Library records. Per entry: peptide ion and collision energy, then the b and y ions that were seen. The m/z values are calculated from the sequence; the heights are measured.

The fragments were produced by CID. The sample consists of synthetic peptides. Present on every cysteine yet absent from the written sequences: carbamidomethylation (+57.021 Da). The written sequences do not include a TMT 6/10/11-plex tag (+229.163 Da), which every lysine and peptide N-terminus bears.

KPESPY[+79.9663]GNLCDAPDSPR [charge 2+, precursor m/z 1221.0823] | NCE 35
359.204 <200> <y3>
474.231 <50> <y4>
571.283 <130> <y5>
572.756 <40> <y10++>
587.428 <959> <b1>
642.321 <999> <y6>
684.481 <30> <b2>
722.782 <60> <y12++>
757.348 <50> <y7>
813.523 <370> <b3>
814.824 <170> <y14++>
842.912 <20> <b10++>
879.345 <20> <y15++>
900.555 <230> <b4>
917.378 <100> <y8>
935.944 <60> <b12++>
984.471 <10> <b13++>
997.608 <20> <b5>
1030.462 <70> <y9>
1085.500 <90> <b15++>
1134.026 <80> <b16++>
1144.505 <120> <y10>
1201.527 <20> <y11>
1240.638 <10> <b6>
1297.659 <30> <b7>
1411.702 <40> <b8>
1444.556 <70> <y12>
1524.786 <30> <b9>
1541.609 <120> <y13>
1628.641 <170> <y14>
1684.817 <40> <b10>
1757.684 <200> <y15>
1799.844 <729> <b11>
1854.736 <390> <y16>
1870.881 <60> <b12>
1967.934 <10> <b13>

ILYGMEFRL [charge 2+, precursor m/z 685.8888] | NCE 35
288.203 <30> <y2>
343.254 <280> <b1>
435.271 <759> <y3>
456.338 <260> <b2>
458.223 <20> <y7++>
564.314 <40> <y4>
619.402 <180> <b3>
620.341 <539> <b8++>
676.423 <120> <b4>
695.354 <20> <y5>
752.376 <150> <y6>
807.464 <200> <b5>
915.439 <290> <y7>
936.506 <999> <b6>
1028.523 <390> <y8>
1083.575 <90> <b7>

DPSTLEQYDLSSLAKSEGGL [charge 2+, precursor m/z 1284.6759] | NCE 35
442.250 <20> <b2>
529.282 <90> <b3>
630.330 <160> <b4>
645.877 <30> <y11++>
743.414 <270> <b5>
784.922 <10> <y13++>
819.477 <460> <y6>
872.456 <659> <b6>
890.514 <539> <y7>
970.015 <10> <y16++>
1000.515 <519> <b7>
1003.599 <230> <y8>
1020.539 <10> <y17++>
1054.070 <919> <b15++>
1090.631 <480> <y9>
1097.586 <270> <b16++>
1112.581 <140> <y19++>
1162.107 <999> <b17++>
1163.578 <430> <b8>
1177.663 <639> <y10>
1190.618 <350> <b18++>
1219.129 <210> <b19++>
1290.747 <539> <y11>
1391.689 <300> <b10>
1405.774 <490> <y12>
1478.721 <180> <b11>
1565.753 <90> <b12>
1568.837 <420> <y13>
1678.837 <170> <b13>
1696.896 <310> <y14>
1749.874 <170> <b14>
1825.938 <240> <y15>
1939.022 <100> <y16>

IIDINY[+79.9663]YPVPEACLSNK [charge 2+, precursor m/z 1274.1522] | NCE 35
376.276 <30> <y1>
456.338 <60> <b2>
490.319 <20> <y2>
571.365 <300> <b3>
577.351 <50> <y3>
672.363 <20> <y10++>
684.449 <120> <b4>
690.435 <30> <y4>
753.895 <10> <y11++>
798.492 <110> <b5>
850.465 <60> <y5>
921.503 <170> <y6>
932.431 <10> <y13++>
1041.522 <270> <b6>
1046.487 <30> <y15++>
1050.545 <30> <y7>
1103.029 <20> <y16++>
1147.598 <999> <y8>
1204.585 <420> <b7>
1246.666 <60> <y9>
1301.638 <30> <b8>
1343.719 <519> <y10>
1400.706 <519> <b9>
1506.782 <230> <y11>
1626.802 <50> <b11>
1697.839 <40> <b12>
1749.812 <60> <y12>
1857.870 <20> <b13>
1863.855 <80> <y13>
1970.954 <20> <b14>
1976.939 <100> <y14>

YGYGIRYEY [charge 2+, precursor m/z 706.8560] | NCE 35
311.124 <10> <y2>
393.234 <130> <b1>
450.255 <90> <b2>
470.266 <400> <b6++>
551.798 <100> <b7++>
613.318 <210> <b3>
616.319 <999> <b8++>
630.288 <50> <y4>
670.340 <230> <b4>
743.372 <20> <y5>
783.424 <200> <b5>
800.394 <170> <y6>
939.525 <20> <b6>
963.457 <80> <y7>
1020.479 <310> <y8>
1231.631 <10> <b8>

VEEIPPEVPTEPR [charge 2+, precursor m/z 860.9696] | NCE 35
272.172 <110> <y2>
329.239 <60> <b1>
458.281 <130> <b2>
587.324 <689> <b3>
599.315 <110> <y5>
698.383 <390> <y6>
700.408 <789> <b4>
797.461 <50> <b5>
827.426 <30> <y7>
924.479 <70> <y8>
1021.531 <999> <y9>
1023.556 <240> <b7>
1122.624 <120> <b8>
1134.615 <130> <y10>
1263.658 <70> <y11>
1392.701 <90> <y12>
1449.767 <110> <b11>
1546.820 <10> <b12>

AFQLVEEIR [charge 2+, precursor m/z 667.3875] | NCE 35
273.648 <50> <y4++>
288.203 <659> <y2>
301.207 <130> <b1>
417.246 <190> <y3>
448.276 <100> <b2>
546.288 <60> <y4>
576.334 <170> <b3>
645.357 <100> <y5>
689.418 <250> <b4>
758.441 <90> <y6>
788.487 <280> <b5>
886.499 <110> <y7>
917.529 <370> <b6>
1033.568 <240> <y8>
1046.572 <999> <b7>
1159.656 <150> <b8>

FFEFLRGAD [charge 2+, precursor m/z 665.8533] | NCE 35
262.103 <10> <y3>
339.682 <10> <y6++>
377.239 <250> <b1>
418.204 <90> <y4>
524.307 <160> <b2>
531.289 <90> <y5>
535.305 <999> <b6++>
563.816 <240> <b7++>
599.335 <889> <b8++>
653.350 <629> <b3>
678.357 <460> <y6>
800.418 <549> <b4>
807.400 <180> <y7>
913.502 <410> <b5>
954.468 <500> <y8>

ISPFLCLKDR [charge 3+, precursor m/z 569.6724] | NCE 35
175.119 <120> <y1>
290.146 <20> <y2>
343.254 <120> <b1>
380.748 <40> <y4++>
430.286 <130> <b2>
460.763 <70> <y5++>
517.305 <80> <y6++>
527.339 <10> <b3>
590.839 <30> <y7++>
639.366 <170> <y8++>
647.404 <30> <y3>
674.407 <260> <b4>
682.882 <260> <y9++>
709.436 <130> <b8++>
760.488 <40> <y4>
766.949 <999> <b9++>
787.492 <90> <b5>
920.518 <30> <y5>
947.522 <30> <b6>

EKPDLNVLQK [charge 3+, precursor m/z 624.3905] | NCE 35
359.213 <71> <b1>
376.276 <95> <y1>
415.768 <24> <y5++>
464.779 <999> <b4++>
504.334 <143> <y2>
521.321 <59> <b5++>
529.824 <12> <y7++>
578.350 <214> <y8++>
617.418 <131> <y3>
627.877 <59> <b7++>
684.419 <190> <b8++>
716.471 <48> <b2>
748.448 <71> <b9++>
756.979 <59> <y9++>
830.530 <24> <y5>
928.550 <12> <b4>
943.614 <262> <y6>
1155.677 <24> <b6>

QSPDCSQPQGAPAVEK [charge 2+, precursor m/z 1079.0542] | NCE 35
358.229 <90> <b1>
376.276 <160> <y1>
445.261 <80> <b2>
505.318 <150> <y2>
604.387 <90> <y3>
657.341 <470> <b4>
675.424 <40> <y4>
750.888 <10> <y12++>
772.477 <909> <y5>
817.371 <80> <b5>
843.514 <110> <y6>
856.927 <40> <y14++>
900.535 <250> <y7>
904.403 <120> <b6>
1028.594 <50> <y8>
1032.462 <689> <b7>
1125.646 <999> <y9>
1129.515 <10> <b8>
1253.705 <30> <y10>
1257.573 <160> <b9>
1314.595 <140> <b10>
1340.737 <70> <y11>
1385.632 <579> <b11>
1482.684 <10> <b12>
1500.768 <470> <y12>
1553.722 <60> <b13>
1615.795 <60> <y13>
1652.790 <100> <b14>
1712.848 <210> <y14>
1781.833 <140> <b15>
1799.880 <150> <y15>

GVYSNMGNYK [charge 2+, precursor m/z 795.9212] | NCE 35
287.192 <291> <b1>
376.276 <947> <y1>
386.260 <656> <b2>
521.763 <219> <y7++>
539.339 <437> <y2>
549.323 <552> <b3>
603.295 <83> <y8++>
636.355 <395> <b4>
652.829 <52> <y9++>
653.382 <270> <y3>
710.403 <989> <y4>
750.398 <770> <b5>
841.444 <468> <y5>
881.439 <479> <b6>
938.460 <343> <b7>
955.487 <448> <y6>
1042.519 <884> <y7>
1052.503 <489> <b8>
1205.582 <999> <y8>
1215.567 <572> <b9>
1304.651 <166> <y9>

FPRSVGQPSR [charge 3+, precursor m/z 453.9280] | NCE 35
131.579 <10> <y2++>
175.119 <190> <y1>
180.106 <30> <y3++>
244.135 <10> <y4++>
262.151 <20> <y2>
315.700 <390> <b3++>
322.180 <10> <y6++>
359.204 <430> <y3>
365.696 <20> <y7++>
377.239 <350> <b1>
408.750 <40> <b5++>
437.261 <170> <b6++>
443.746 <170> <y8++>
474.291 <30> <b2>
487.262 <280> <y4>
492.273 <190> <y9++>
501.290 <999> <b7++>
544.284 <440> <y5>
549.817 <100> <b8++>
593.333 <849> <b9++>
630.393 <10> <b3>
643.352 <130> <y6>
730.384 <210> <y7>
873.514 <10> <b6>
1001.573 <20> <b7>